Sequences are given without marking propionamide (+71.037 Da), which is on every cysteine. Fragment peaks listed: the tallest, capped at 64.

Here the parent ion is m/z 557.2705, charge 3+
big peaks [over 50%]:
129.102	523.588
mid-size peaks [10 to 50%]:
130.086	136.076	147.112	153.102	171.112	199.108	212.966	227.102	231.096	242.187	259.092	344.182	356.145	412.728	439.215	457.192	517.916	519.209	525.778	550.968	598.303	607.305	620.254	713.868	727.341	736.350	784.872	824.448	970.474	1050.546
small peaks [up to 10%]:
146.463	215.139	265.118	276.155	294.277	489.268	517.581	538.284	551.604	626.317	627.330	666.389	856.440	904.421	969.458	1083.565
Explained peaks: y1 +K 147.11, y2 +E 276.16, y3 +Y 439.22, y4 +V 538.28, y5 +K 666.39, y7 +SA 824.45, y7^2+ 412.73, y9 +PE 1050.55, y9^2+ 525.78, y10^2+ +Y 607.31, y12^2+ +EE 736.35, y13^2+ +P 784.87, y13^3+ 523.59, b2 +TP 199.11, b4 +EE 457.19, b5 +Y 620.25, y1-H2O 129.10, y1-NH3 130.09, y10-H2O^2+ 598.30, y12-H2O^2+ 727.34, a2 171.11, int PE 227.10, int EE-CO 231.10, int EE 259.09, int PEE 356.15, int PEEY 519.21, imm. Y 136.08
Candidate: TPEEYPESAKVYEK
Confidence: 0.99
PTMs: none
Chemical formula: C75H112N16O27
Theoretical neutral mass: 1668.7883 Da
From protein: N(G),N(G)-dimethylarginine dimethylaminohydrolase 1 (DDAH1, P56965)
Protein's organism: Bos taurus
Measured neutral mass: 1668.790 Da
Order not shown by the fragments: P6-E7, S8-A9

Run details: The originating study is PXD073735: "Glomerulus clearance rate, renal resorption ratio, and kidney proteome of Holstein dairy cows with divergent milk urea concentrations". The biological source of the sample is Bos taurus. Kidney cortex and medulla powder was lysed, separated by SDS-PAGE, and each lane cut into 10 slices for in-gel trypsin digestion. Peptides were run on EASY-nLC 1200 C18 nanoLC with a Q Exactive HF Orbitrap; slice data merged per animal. Recorded for this sample: strain: German Holstein; material: kidney cortex and medulla; medium: total mixed ration, 15% crude protein. Cleavage enzyme: trypsin. The instrument used was Q Exactive HF.